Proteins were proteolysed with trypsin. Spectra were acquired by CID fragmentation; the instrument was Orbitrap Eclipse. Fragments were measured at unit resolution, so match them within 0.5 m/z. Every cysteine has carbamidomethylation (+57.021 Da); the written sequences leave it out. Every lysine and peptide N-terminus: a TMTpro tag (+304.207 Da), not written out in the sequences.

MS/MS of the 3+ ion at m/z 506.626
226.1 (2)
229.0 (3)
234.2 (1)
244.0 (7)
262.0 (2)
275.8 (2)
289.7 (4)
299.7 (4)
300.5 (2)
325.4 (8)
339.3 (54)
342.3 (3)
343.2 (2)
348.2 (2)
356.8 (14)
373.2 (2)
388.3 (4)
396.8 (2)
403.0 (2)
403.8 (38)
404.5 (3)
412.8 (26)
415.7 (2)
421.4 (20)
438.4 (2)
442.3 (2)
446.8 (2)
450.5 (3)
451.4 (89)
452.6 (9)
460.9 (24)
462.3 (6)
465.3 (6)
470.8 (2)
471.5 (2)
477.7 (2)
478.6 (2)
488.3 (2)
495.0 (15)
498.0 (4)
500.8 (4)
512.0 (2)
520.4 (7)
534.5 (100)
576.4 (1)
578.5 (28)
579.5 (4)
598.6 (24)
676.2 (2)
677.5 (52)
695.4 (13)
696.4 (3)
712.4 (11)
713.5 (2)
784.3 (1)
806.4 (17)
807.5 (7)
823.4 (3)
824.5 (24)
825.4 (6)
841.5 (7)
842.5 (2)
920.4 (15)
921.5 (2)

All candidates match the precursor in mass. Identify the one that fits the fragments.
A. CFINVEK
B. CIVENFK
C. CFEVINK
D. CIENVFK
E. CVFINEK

Choose B, CIVENFK.

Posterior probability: 0.99
Ions assigned: 339.3: b3^2; 356.8: y3^2; 403.8: b4^2; 421.4: y4^2; 451.4: y1; 452.6: y1+i; 460.9: b5^2; 465.3: b1; 470.8: y5^2; 534.5: b6^2; 578.5: b2; 579.5: b2+i; 598.6: y2; 677.5: b3; 695.4: y3-17; 696.4: y3-17+i; 712.4: y3; 713.5: y3+i; 806.4: b4; 807.5: b4+i; 824.5: y4-17; 825.4: y4-17+i; 841.5: y4; 842.5: y4+i; 920.4: b5; 921.5: b5+i